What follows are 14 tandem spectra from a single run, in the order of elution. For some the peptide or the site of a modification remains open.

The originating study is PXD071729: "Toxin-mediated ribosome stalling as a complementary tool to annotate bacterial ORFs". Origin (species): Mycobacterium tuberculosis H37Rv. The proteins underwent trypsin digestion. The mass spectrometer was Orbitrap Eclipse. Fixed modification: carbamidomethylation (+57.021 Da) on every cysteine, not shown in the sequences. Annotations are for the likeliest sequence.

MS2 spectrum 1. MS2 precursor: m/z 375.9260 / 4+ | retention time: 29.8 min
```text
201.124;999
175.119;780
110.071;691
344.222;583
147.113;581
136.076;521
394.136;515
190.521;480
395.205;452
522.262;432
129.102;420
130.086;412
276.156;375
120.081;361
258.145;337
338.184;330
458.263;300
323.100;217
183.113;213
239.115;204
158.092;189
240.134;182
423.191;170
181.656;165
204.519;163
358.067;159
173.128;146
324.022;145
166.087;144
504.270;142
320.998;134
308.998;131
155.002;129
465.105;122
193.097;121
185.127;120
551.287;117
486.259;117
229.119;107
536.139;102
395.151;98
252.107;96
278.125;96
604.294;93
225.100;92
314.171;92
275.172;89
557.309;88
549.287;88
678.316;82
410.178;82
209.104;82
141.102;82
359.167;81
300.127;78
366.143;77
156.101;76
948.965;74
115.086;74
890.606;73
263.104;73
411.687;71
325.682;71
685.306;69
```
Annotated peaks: 110.071 H immonium, 120.081 F immonium, 136.076 Y immonium, 158.092 y1-NH3, 175.119 y1, 278.125 b3-H2O, 338.184 y2, 395.205 y3, 410.178 b4, 411.687 b7^2, 678.316 y6, 685.306 b6
Possible identities:
1) SAHNFQHEGPGYR at M+1	very high

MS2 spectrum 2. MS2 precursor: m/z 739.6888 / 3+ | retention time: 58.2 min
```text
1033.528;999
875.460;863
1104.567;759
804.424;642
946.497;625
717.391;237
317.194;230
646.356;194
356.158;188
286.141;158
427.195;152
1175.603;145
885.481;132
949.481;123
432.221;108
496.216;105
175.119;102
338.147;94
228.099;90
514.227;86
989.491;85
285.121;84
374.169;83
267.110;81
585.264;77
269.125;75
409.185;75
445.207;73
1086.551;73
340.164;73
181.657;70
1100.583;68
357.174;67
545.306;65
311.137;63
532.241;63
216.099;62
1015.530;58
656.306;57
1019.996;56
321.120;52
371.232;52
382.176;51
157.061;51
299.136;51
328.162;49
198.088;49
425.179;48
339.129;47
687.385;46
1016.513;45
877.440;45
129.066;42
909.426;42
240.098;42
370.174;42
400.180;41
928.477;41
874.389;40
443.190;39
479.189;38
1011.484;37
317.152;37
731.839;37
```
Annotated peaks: 175.119 y1, 286.141 b3, 885.481 y8-CH4SO, 909.426 y16^2, 949.481 y8
Possible identities:
1) IGDLAAVDHCSQPTM(+15.99)TTQVR at M+1	very low

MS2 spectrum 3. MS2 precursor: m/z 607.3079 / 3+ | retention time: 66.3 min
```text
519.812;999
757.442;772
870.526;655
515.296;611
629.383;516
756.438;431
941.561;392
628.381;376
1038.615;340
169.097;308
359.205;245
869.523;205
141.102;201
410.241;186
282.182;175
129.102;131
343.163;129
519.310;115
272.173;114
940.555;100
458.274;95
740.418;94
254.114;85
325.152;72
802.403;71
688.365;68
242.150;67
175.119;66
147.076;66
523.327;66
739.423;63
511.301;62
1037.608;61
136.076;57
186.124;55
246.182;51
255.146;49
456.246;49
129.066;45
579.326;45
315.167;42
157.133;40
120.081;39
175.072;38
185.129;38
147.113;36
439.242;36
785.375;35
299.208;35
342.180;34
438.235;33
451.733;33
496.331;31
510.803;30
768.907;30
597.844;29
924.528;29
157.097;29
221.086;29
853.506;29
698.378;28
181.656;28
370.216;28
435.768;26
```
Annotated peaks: 129.102 y1-H2O, 136.076 Y immonium, 147.113 y1, 246.182 y2, 688.365 y8, 785.375 b7-H2O, 802.403 y9
Possible identities:
1) YKPPEGMTLNGDGVGGVK at M+1	low

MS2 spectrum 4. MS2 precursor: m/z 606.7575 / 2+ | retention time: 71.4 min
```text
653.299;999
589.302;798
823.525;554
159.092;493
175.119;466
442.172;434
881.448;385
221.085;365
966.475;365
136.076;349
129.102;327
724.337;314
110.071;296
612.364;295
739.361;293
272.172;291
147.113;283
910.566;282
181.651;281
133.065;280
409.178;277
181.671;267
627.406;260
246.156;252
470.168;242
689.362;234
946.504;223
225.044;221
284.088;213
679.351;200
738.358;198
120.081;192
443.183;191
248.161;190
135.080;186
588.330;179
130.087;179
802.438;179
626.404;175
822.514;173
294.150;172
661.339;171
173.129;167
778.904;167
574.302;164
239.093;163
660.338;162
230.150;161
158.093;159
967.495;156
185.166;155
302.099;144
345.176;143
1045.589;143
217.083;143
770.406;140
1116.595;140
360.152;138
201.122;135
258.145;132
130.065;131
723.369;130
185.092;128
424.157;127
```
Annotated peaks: 120.081 F immonium, 129.102 y1-H2O, 130.087 y1-NH3, 147.113 y1, 159.092 W immonium, 230.150 y2-CH4SO, 284.088 b3-H2O, 294.150 y2, 302.099 b3, 345.176 y3-CH4SO, 409.178 y3, 470.168 b4-H2O, 589.302 y5-CH4SO, 653.299 y5, 660.338 y6-CH4SO, 661.339 y6-CH4SO isotope, 724.337 y6
Possible identities:
1) EGDWAPFDM(+15.99)K at M+1	very high

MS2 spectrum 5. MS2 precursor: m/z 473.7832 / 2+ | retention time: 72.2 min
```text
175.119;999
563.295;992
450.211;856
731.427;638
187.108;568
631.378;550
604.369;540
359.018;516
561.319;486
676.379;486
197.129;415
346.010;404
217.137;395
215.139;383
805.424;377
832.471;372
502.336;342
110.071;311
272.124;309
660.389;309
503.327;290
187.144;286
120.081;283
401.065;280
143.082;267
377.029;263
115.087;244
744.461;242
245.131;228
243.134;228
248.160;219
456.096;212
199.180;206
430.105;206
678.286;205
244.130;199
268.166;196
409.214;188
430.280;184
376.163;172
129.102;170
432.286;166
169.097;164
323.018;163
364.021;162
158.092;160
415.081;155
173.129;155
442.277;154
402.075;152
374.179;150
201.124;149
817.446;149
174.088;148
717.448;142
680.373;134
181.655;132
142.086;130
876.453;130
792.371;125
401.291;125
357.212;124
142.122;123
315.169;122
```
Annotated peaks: 158.092 y1-NH3, 175.119 y1, 187.144 a2, 197.129 b2-H2O, 215.139 b2, 268.166 b3-H2O, 430.280 y4, 561.319 y5, 660.389 y6, 731.427 y7, 832.471 y8
Possible identities:
1) ITAVMAALR at M+1	very high

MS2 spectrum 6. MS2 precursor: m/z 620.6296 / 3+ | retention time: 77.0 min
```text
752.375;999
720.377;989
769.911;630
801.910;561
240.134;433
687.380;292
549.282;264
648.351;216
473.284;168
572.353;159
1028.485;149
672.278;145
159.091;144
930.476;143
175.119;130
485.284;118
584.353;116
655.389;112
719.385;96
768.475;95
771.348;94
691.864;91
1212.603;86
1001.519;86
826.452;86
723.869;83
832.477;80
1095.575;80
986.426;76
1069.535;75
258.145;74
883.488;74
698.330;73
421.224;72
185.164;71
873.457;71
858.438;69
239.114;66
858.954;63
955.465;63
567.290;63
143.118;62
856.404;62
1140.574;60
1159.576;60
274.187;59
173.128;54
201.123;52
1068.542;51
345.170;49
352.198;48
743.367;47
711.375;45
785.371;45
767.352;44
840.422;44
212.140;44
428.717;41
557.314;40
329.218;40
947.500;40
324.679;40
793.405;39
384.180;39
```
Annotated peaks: 159.091 W immonium, 175.119 y1, 239.114 b2, 274.187 y2, 352.198 b3, 428.717 y7-NH3^2, 473.284 y4, 549.282 b5-H2O, 567.290 b5, 572.353 y5, 687.380 y6, 698.330 b6, 873.457 y7, 930.476 y8, 986.426 b9, 1001.519 y9
Possible identities:
1) THLTNMCAGWDVAQVR at M+1	very high

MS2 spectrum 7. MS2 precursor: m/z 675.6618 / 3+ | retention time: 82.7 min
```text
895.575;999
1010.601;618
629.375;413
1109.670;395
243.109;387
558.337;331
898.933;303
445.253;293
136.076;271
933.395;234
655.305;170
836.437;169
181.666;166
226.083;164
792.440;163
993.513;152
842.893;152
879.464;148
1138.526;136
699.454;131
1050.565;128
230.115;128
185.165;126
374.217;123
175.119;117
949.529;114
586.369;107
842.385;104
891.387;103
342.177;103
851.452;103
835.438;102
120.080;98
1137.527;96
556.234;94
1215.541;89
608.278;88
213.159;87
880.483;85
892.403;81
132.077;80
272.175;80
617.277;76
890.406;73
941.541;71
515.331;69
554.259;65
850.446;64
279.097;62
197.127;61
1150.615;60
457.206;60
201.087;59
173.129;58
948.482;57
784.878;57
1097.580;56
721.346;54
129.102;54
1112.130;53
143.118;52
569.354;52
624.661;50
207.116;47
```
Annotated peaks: 136.076 Y immonium, 175.119 y1, 374.217 y4, 445.253 y5, 554.259 int. PGN(+0.98)GQV, 556.234 b6, 558.337 y6, 629.375 y7, 655.305 b7, 792.440 y8, 879.464 y9, 933.395 b9, 993.513 y10, 1215.541 b12-H2O
Possible identities:
1) TPGN(+0.98)GQVYDVNSYALAAAGR	high

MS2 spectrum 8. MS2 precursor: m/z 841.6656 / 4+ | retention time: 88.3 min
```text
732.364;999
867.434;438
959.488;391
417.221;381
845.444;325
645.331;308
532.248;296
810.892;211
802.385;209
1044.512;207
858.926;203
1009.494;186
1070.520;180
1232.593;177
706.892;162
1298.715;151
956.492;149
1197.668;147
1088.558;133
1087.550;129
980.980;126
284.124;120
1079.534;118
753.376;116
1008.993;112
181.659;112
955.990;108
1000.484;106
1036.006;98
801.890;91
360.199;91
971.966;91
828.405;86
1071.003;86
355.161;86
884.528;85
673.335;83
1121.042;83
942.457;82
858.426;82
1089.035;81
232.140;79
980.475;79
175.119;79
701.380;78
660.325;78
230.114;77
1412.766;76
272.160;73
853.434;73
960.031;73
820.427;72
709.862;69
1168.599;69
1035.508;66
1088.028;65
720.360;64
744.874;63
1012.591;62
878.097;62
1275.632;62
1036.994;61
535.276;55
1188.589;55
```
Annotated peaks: 175.119 y1, 230.114 b2, 232.140 y2, 284.124 int. PEG, 355.161 int. PEGA, 360.199 y3, 417.221 y4, 532.248 y5, 535.276 y10-H2O^2, 645.331 y6, 660.325 b11^2, 709.862 b12^2, 732.364 y7, 801.890 b14-H2O^2, 802.385 b14-NH3^2, 810.892 b14^2, 845.444 y8, 858.426 b15-H2O^2, 858.926 b15-NH3^2, 867.434 b15^2, 942.457 y9-NH3, 959.488 y9, 971.966 b17-NH3^2, 980.475 b17^2, 980.980 b17^2 isotope, 1000.484 b18-NH3^2, 1008.993 b18^2, 1009.494 b18^2 isotope, 1035.508 b19-H2O^2, 1036.006 b19-NH3^2, 1044.512 b19^2, 1070.520 y10-NH3, 1087.550 y10, 1088.028 b20^2, 1088.558 y10 isotope, 1188.589 y11, 1275.632 y12
Possible identities:
1) QTWLHSISTQHVSDLPEGASTQNLSLDGQGR at M+1	very high

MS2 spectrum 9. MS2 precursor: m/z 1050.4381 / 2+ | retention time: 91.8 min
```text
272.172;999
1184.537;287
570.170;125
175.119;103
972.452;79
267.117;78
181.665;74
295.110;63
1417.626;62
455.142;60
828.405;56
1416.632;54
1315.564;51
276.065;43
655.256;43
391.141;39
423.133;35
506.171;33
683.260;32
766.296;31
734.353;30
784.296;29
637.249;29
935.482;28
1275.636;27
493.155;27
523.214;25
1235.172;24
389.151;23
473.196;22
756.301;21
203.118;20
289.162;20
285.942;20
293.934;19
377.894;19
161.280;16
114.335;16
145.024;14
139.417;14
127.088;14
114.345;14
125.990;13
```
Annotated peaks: 175.119 y1, 267.117 a2, 272.172 y2, 276.065 int. CD, 295.110 b2, 389.151 int. CDI, 391.141 b3-CH4SO, 423.133 int. FCD, 455.142 b3, 506.171 b4-CH4SO, 570.170 b4, 655.256 a5, 683.260 b5, 756.301 a6, 766.296 b6-H2O, 784.296 b6, 828.405 y7, 972.452 y9, 1184.537 y11, 1315.564 y12, 1416.632 y13, 1417.626 y13 isotope
Possible identities:
1) M(+15.99)FCDITMPDGSPSWADPR at M+1	very high

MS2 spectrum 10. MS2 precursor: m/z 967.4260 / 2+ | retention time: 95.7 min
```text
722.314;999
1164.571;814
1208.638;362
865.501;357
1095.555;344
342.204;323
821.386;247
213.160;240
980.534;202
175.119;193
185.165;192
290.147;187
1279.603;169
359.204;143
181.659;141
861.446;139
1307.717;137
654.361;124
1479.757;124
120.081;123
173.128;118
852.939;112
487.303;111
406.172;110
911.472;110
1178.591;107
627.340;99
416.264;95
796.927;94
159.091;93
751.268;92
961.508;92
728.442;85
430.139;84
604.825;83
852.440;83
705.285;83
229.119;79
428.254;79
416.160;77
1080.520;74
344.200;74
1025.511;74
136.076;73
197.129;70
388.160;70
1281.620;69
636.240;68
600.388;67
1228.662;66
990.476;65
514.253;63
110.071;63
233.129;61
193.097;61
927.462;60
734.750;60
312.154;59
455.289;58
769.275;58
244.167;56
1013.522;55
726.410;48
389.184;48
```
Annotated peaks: 120.081 F immonium, 136.076 Y immonium, 175.119 y1, 290.147 y2, 312.154 int. DPV, 344.200 int. PVF, 416.160 b5-H2O, 636.240 b7-H2O, 705.285 y6-NH3, 722.314 y6, 751.268 b8-H2O, 769.275 b8, 821.386 y7, 1164.571 y10, 1279.603 y11
Possible identities:
1) GDGGFGYDPVFVPYGDDR at M+1	high

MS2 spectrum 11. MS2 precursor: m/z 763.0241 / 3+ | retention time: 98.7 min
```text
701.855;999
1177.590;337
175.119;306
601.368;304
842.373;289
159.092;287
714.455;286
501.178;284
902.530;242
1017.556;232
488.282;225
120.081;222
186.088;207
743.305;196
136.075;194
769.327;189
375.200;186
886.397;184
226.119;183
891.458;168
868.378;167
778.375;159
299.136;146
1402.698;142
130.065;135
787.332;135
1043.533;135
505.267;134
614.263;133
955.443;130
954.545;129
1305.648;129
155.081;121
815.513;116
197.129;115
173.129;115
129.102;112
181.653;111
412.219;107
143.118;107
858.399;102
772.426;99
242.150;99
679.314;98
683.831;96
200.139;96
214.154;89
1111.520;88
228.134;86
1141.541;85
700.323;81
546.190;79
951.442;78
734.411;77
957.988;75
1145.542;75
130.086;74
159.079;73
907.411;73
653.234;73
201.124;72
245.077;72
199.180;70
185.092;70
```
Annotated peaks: 120.081 F immonium, 136.075 Y immonium, 159.092 W immonium, 175.119 y1, 186.088 b2, 614.263 y4, 743.305 y5, 778.375 y6-CH4SO, 842.373 y6, 891.458 y7-CH4SO, 907.411 y14^2, 1141.541 y8
Possible identities:
1) ANISSPFGQNEWLVEEM(+15.99)YR at M+1	high

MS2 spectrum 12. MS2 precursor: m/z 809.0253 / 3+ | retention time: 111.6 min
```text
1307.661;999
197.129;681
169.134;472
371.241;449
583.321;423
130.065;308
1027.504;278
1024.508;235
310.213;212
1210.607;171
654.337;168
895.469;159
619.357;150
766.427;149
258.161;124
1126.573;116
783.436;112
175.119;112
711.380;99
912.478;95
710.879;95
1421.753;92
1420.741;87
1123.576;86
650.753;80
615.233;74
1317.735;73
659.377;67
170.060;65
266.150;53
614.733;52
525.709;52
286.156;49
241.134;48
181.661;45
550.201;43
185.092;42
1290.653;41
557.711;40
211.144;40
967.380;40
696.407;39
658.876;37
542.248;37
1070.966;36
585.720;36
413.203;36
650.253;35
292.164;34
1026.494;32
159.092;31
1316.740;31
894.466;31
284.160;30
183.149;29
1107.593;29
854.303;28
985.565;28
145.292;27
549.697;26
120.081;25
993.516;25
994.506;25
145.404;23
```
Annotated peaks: 159.092 W immonium, 175.119 y1, 258.161 a2, 286.156 b2, 292.164 y5^2, 371.241 y3, 413.203 int. SIPD, 583.321 y5, 696.407 y6, 783.436 y7, 854.303 b7, 894.466 y8-H2O, 912.478 y8, 967.380 b8, 1027.504 y9, 1126.573 y10
Possible identities:
1) WVASVEELM(+15.99)NAVDESIPDPVR, carrying an iron(III) ion in place of three protons (+52.911 Da) at an undetermined site	high

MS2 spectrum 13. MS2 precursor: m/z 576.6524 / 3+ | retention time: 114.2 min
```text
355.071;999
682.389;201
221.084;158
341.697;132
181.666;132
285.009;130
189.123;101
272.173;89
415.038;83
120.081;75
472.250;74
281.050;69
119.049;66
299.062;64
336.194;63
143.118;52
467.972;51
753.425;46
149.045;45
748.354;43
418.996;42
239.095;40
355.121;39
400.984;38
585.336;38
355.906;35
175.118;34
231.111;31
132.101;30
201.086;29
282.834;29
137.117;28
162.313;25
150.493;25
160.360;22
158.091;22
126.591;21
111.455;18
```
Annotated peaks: 120.081 F immonium, 158.091 y1-NH3, 175.118 y1, 231.111 b2-H2O, 272.173 y2, 341.697 y6^2, 472.250 y4, 585.336 y5, 682.389 y6, 748.354 b7, 753.425 y7
Possible identities:
1) FTAALDELLAPLAEPR at M+1	high

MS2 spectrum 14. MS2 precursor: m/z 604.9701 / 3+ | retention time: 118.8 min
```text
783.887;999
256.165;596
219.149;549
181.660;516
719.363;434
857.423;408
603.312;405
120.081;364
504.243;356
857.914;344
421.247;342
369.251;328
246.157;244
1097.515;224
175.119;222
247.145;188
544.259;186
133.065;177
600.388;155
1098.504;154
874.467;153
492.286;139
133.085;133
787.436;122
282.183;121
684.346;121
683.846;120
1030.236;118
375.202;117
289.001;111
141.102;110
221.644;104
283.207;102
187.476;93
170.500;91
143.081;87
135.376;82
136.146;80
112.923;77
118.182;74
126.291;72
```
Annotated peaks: 120.081 F immonium, 175.119 y1, 219.149 a2, 246.157 y2, 247.145 b2, 375.202 y3, 504.243 y4, 603.312 y5, 683.846 y12^2, 684.346 y12^2 isotope, 719.363 y13^2, 783.887 y14^2, 787.436 y7, 857.423 y15^2, 874.467 y8, 1097.515 b10
Possible identities:
1) VFEALDELSAIVEEAR + a sodium ion in place of a proton (+21.982 Da) (site open)	high